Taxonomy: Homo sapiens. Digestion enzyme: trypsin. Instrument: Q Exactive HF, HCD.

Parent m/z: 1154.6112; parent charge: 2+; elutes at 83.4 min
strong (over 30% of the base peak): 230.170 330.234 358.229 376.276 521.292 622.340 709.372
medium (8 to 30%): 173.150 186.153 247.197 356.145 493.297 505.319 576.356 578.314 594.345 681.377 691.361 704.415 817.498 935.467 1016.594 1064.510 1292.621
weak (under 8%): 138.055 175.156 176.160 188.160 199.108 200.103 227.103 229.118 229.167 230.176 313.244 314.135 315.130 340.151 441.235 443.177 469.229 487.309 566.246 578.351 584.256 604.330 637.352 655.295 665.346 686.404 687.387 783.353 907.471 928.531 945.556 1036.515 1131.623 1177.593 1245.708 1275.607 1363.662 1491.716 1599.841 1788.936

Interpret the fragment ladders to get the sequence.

With a charge of 2+, the precursor at m/z 1154.6112 amounts to 2307.208 Da as a neutral molecule.

Reading from the C-terminal end, the y series starts at water plus a proton (19.018):
y1 376.276: +357.258 = K(+229.16)
y2 505.319: +129.043 = E
y3 576.356: +71.037 = A
y4 704.415: +128.059 = Q
y5 817.498: +113.083 = L/I
y6 945.556: +128.058 = Q
y7 1016.594: +71.038 = A
y8 1131.623: +115.029 = D
y ion 1599.841: +468.218 = an open gap
Remaining mass between the last y ion and MH+: 708.37 = an open gap

Reading from the N-terminal end, the b series starts at a proton (1.007):
b1 358.229: +357.222 = Q with the terminal +229.16
b2 521.292: +163.063 = Y
b3 622.340: +101.048 = T
b4 709.372: +87.032 = S
b6 935.467: +226.095 = possibly E + P (order not shown)
b7 1064.510: +129.043 = E
b8 1177.593: +113.083 = L/I
b9 1292.621: +115.028 = D
b10 1363.662: +71.041 = A
b11 1491.716: +128.054 = Q

Result: (+229.16)-QYTS<gap 226.095>ELDAQLQAEK(+229.16), incomplete where a mass is shown. L is written for L/I.

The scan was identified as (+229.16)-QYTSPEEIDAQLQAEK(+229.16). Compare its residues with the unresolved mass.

PE accounts for the 226.095 gap (calc. 226.095).
Whole peptide: calculated 2307.200 Da, measured 2307.208.

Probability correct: 0.99
Annotated peaks: 376.28 [y1] | 505.32 [y2] | 576.36 [y3] | 704.42 [y4] | 817.50 [y5] | 945.56 [y6] | 1016.59 [y7] | 1131.62 [y8] | 1599.84 [y12] | 358.23 [b1] | 521.29 [b2] | 622.34 [b3] | 709.37 [b4] | 935.47 [b6] | 1064.51 [b7] | 1177.59 [b8] | 1292.62 [b9] | 1363.66 [b10] | 1491.72 [b11] | 487.31 [y2-18] | 686.40 [y4-18] | 928.53 [y6-17] | 604.33 [b3-18] | 691.36 [b4-18] | 330.23 [a1] | 493.30 [a2] | 594.35 [a3] | 681.38 [a4] | 907.47 [a6] | 1036.52 [a7] | 199.11 [int(PE-28)] | 200.10 [int(AQ)] | 227.10 [int(PE)] | 229.12 [int(ID)] | 314.14 [int(SPE)] | 315.13 [int(DAQ)] | 356.15 [int(PEE)] | 443.18 [int(SPEE)] | 469.23 [int(PEEI)] | 584.26 [int(PEEID)] | 655.30 [int(PEEIDA)] | 230.17 [whole tag]